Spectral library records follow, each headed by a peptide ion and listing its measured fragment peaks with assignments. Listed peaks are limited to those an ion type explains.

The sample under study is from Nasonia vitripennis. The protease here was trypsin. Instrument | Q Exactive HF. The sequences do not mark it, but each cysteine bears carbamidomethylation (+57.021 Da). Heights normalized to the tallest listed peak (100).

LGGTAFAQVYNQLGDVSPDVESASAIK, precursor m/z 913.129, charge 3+
505.2413 8 internal-QVYN
508.7686 25 y10++
547.2930 9 b6
552.2848 10 y11++
576.3417 13 y6
600.3134 12 b7-H2O
618.3263 12 b7
705.3797 18 y7
728.3763 9 b8-H2O
729.3630 9 b8-NH3
746.3792 16 b8
804.4524 17 y8
827.4341 13 b9-H2O
845.4590 21 b9
919.4780 14 y9
1008.5031 11 b10
1016.5256 100 y10
1103.5592 85 y11
1105.5397 15 b11-NH3
1202.6111 14 y12
1250.6100 21 b12
1374.6775 43 y14
Probability correct: 99%

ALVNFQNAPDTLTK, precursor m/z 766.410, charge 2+
120.0806 27 immonium F
129.1019 45 y1-H2O
130.0865 20 y1-NH3
147.1119 27 y1
157.1333 61 a2
185.1278 81 b2
214.1184 33 internal-VN
234.1227 17 internal-NF-CO
248.1605 22 y2
262.1169 12 internal-NF
276.1327 6 internal-FQ
284.1952 22 b3
361.2439 13 y3
390.1762 6 internal-NFQ
398.2381 11 b4
462.2923 24 y4
528.2716 7 b5-NH3
545.3022 11 b5
656.3486 6 b6-NH3
674.3713 100 y6
745.4046 41 y7
841.4129 17 b8-NH3
859.4517 76 y8
970.4813 36 y9-NH3
987.5137 32 y9
1134.5660 52 y10
1248.6244 41 y11
1347.6930 7 y12
Probability correct: 99%